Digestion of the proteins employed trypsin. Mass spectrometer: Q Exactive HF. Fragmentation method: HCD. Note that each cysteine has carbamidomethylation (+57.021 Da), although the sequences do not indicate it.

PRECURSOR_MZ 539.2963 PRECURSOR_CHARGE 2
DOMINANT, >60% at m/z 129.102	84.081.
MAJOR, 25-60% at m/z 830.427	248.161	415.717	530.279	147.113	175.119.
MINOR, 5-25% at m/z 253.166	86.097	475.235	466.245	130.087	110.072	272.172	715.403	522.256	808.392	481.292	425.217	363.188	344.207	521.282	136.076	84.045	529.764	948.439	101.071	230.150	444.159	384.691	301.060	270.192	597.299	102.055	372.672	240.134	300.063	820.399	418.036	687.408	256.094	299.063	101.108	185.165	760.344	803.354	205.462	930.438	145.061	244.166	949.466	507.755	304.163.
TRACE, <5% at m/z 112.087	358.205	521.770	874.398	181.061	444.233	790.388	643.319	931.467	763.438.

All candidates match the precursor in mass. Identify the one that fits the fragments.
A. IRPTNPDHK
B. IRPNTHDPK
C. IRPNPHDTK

IRPNPHDTK, candidate C. The counts of b and y ions that match are 5 for A, 8 for B and 13 for C.

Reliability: 99%
What each peak is: 129.102 = y1-H2O | 84.081 = imm. K-NH3 | 830.427 = b7 | 248.161 = y2 | 415.717 = b7(2+) | 147.113 = y1 | 253.166 = b2-NH3 | 86.097 = imm. L/I | 466.245 = b8(2+) | 130.087 = y1-NH3 | 110.072 = imm. H | 715.403 = b6 | 808.392 = y7 | 481.292 = b4 | 363.188 = y3 | 230.150 = y2-H2O | 270.192 = b2 | 597.299 = y5 | 687.408 = a6 | 101.108 = imm. K | 112.087 = imm. R-NH3 | 358.205 = b6(2+) | 790.388 = y7-H2O | 931.467 = b8